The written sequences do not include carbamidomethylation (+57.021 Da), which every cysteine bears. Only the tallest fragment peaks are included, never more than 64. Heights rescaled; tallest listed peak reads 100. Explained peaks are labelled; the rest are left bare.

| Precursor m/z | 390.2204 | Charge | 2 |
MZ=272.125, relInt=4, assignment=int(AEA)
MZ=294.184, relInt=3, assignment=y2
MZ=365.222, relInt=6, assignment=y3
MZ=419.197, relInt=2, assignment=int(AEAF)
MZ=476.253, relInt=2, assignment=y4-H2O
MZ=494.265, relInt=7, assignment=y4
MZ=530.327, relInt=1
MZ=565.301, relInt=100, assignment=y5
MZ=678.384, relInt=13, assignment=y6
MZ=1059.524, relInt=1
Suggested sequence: TIAEAFK
Confidence in the match: 98%
Other possibilities: none
Mass error: +4.8 ppm
Bonds covered: 5 of 6
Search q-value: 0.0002
Observed mass: 778.426 Da
Stretches of unproven order: F6-K7

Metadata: This one is from Phytophthora nicotianae. Experimental condition: material: zoospore flagella membrane fraction; time: zoospore stage; medium: V8 liquid medium, then 2% water agar for 7 days, zoospores released in water; extract: membrane-enriched (Mem-PER), SDS-PAGE gel band in-gel tryptic digest. The digestion used trypsin. What were the spectra measured on? timsTOF Pro.